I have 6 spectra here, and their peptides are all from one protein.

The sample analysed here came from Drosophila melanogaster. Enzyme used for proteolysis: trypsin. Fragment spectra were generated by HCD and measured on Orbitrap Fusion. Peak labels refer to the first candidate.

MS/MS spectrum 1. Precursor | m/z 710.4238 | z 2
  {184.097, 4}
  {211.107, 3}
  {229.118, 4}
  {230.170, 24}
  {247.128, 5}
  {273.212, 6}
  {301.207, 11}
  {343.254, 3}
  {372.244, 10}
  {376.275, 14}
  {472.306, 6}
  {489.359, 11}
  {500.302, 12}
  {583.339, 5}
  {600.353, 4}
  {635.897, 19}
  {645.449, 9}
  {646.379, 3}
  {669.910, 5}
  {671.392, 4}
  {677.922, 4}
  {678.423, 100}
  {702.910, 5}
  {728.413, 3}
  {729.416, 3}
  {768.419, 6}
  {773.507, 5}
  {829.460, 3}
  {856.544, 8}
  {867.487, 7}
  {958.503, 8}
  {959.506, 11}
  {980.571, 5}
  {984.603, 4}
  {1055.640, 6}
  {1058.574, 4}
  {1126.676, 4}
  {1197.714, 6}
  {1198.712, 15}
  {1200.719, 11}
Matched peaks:
230.170  cleaved tag
273.212  a1
301.207  b1
372.244  b2
376.275  y1
472.306  a3
489.359  y2
500.302  b3
583.339  b4-CH4SO
645.449  y4
678.423  prec-CH4SO++
768.419  b6-CH4SO
773.507  y5
856.544  y6-CH4SO
867.487  b7-CH4SO
980.571  b8-CH4SO
984.603  y7-CH4SO
1055.640  y8-CH4SO
First choice: (+229.16)-AAQM(+15.99)QGVLK(+229.16), probability 99%

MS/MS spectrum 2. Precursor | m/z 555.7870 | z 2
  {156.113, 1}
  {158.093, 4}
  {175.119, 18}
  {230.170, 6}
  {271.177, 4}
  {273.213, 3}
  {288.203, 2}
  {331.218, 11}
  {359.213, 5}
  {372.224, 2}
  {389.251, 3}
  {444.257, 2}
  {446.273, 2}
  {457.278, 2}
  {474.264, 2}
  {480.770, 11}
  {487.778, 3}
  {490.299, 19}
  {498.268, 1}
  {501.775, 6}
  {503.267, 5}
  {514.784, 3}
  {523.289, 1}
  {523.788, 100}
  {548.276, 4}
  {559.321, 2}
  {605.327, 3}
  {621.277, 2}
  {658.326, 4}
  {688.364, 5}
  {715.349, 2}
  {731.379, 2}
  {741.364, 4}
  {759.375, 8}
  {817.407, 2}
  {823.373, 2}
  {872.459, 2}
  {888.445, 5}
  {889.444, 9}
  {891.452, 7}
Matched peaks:
158.093  y1-NH3
175.119  y1
230.170  cleaved tag
271.177  y2-NH3
288.203  y2
331.218  a1
359.213  b1
372.224  y3-NH3
389.251  y3
490.299  y4
523.788  prec-CH4SO++
605.327  y5
621.277  b3
658.326  b4-CH4SO
688.364  y6-CH4SO
759.375  b5-CH4SO
823.373  b5
872.459  b6-CH4SO
First choice: (+229.16)-EM(+15.99)DTTLR, probability 99%

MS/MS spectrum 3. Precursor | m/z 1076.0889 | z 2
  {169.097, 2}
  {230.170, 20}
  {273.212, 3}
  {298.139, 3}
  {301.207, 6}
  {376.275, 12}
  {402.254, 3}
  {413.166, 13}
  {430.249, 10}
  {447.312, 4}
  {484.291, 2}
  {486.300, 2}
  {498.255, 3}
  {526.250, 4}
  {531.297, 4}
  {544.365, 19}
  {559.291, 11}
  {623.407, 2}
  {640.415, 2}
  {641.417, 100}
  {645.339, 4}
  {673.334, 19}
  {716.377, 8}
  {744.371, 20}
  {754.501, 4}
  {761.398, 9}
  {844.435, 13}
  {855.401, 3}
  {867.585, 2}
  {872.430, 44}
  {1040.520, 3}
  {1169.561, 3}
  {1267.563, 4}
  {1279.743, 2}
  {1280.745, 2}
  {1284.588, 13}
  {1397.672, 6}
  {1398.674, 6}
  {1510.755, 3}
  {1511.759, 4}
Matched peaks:
169.097  int(PA)
230.170  cleaved tag
273.212  a1
298.139  int(PAE)
301.207  b1
376.275  y1
402.254  a2
413.166  int(PAED)
430.249  b2
447.312  y2
526.250  int(PAEDL)
531.297  a3
544.365  y3
559.291  b3
623.407  y4-H2O
641.417  y4
645.339  a4
673.334  b4
716.377  a5
744.371  b5
754.501  y5
844.435  a6
855.401  b6-NH3
867.585  y6
872.430  b6
1040.520  b8
1169.561  b9
1267.563  b10-NH3
1279.743  y10
1280.745  y10 M+1
1284.588  b10
1397.672  b11
1398.674  b11 M+1
1510.755  b12
1511.759  b12 M+1
First choice: (+229.16)-AEENAQPAEDLLPPAK(+229.16), probability 99%

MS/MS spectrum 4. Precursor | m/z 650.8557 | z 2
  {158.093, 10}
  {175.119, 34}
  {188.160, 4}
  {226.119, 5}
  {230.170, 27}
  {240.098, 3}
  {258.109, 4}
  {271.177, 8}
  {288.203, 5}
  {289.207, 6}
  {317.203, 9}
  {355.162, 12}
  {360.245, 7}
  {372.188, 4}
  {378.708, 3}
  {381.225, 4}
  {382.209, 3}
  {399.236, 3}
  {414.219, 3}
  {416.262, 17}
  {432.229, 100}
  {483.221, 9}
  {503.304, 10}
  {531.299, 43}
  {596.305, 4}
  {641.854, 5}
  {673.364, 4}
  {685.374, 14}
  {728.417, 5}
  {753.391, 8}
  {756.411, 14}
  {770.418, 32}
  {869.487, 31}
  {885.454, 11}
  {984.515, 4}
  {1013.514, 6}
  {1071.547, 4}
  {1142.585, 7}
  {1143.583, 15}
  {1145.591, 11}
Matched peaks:
158.093  y1-NH3
175.119  y1
226.119  int(PGA)
230.170  cleaved tag
240.098  int(EQ-H2O)
258.109  int(EQ)
271.177  y2-NH3
288.203  y2
289.207  a1
317.203  b1
355.162  int(PGAE)
399.236  y3-NH3
414.219  b2-H2O
416.262  y3
432.229  b2
483.221  int(PGAEQ)
503.304  a3
531.299  b3
596.305  int(PGAEQL)
641.854  prec-H2O++
673.364  y6
685.374  b5
728.417  a6
753.391  y7-NH3
756.411  b6
770.418  y7
869.487  y8
885.454  b7
984.515  y9
1013.514  b8
First choice: (+229.16)-SDVPGAEQLR, probability 99%

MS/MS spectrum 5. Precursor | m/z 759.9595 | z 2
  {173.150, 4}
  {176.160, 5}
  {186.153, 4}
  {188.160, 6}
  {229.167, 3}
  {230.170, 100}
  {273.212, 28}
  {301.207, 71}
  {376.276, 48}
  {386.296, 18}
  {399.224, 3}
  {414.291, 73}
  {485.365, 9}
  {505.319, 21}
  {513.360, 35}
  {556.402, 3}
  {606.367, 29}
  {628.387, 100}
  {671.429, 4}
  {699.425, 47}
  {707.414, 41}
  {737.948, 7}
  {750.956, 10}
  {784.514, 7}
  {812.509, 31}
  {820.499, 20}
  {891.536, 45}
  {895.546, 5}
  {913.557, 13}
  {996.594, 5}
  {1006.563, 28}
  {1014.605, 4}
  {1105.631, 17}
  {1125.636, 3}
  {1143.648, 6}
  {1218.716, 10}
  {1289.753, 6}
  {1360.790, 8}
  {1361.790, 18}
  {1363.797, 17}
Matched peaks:
230.170  cleaved tag
273.212  a1
301.207  b1
376.276  y1
386.296  a2
399.224  int(LVDA)
414.291  b2
485.365  a3
505.319  y2
513.360  b3
606.367  y3
628.387  b4
671.429  a5
699.425  b5
707.414  y4
750.956  prec-H2O++
784.514  a6
812.509  b6
820.499  y5
891.536  y6
895.546  b7-H2O
913.557  b7
996.594  b8-H2O
1006.563  y7
1014.605  b8
1105.631  y8
1125.636  b9-H2O
1143.648  b9
1218.716  y9
First choice: (+229.16)-ALVDALTTEK(+229.16), probability 99%

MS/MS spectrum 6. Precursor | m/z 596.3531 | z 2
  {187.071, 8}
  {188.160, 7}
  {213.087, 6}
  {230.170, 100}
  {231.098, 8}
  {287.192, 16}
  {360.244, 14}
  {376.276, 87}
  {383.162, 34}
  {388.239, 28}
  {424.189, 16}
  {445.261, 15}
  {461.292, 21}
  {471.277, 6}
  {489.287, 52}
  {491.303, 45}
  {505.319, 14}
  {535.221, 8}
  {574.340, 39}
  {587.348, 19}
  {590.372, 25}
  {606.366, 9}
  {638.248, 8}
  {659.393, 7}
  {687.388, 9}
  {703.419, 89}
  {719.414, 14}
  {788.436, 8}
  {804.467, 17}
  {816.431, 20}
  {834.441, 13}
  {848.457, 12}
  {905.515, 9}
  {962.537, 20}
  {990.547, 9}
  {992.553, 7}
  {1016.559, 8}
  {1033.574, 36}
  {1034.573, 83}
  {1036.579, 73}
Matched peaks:
213.087  int(TE-H2O)
230.170  cleaved tag
231.098  int(TE)
287.192  b1
360.244  a2
376.276  y1
388.239  b2
461.292  a3
471.277  b3-H2O
489.287  b3
505.319  y2
587.348  prec-H2O++
606.366  y3
659.393  a5
687.388  b5
703.419  y4
788.436  a6
804.467  y5
816.431  b6
905.515  y6
First choice: (+229.16)-GTTPTEK(+229.16), probability 99%

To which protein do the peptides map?
Short stop, isoform H (shot, A1Z9J3).